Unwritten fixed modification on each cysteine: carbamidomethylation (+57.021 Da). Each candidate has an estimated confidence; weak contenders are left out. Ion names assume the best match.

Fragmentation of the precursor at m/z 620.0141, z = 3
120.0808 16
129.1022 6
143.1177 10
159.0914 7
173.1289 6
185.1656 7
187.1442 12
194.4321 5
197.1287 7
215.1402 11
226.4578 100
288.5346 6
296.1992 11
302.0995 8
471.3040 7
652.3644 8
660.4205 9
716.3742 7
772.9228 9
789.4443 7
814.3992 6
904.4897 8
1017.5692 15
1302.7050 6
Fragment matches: 660.42 is y5 | 904.49 is y7 | 1017.57 is y8 | 1302.71 is y11 | 716.37 is y12(2+) | 772.92 is y13(2+) | 215.14 is b2 | 197.13 is b2-18 | 296.20 is b3-18 | 187.14 is a2 | 302.10 is internal-EGD | 120.08 is immonium F
Putative peptide: LTVLEGDILDEPFLKR (confidence 90%)
PTMs: none; Theoretical neutral mass: 1857.0248 Da; Explained intensity: 40%; Bonds covered: 7 of 15; Residues the ladder does not order: L1-T2, G6-I8, D10-E11, P12-R16

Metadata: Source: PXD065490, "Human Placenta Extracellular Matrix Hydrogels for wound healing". The sample comes from Homo sapiens. Sample details: material: decellularized placental extracellular matrix. The peptides come from proteins digested with trypsin. The instrument was Orbitrap Exploris 480.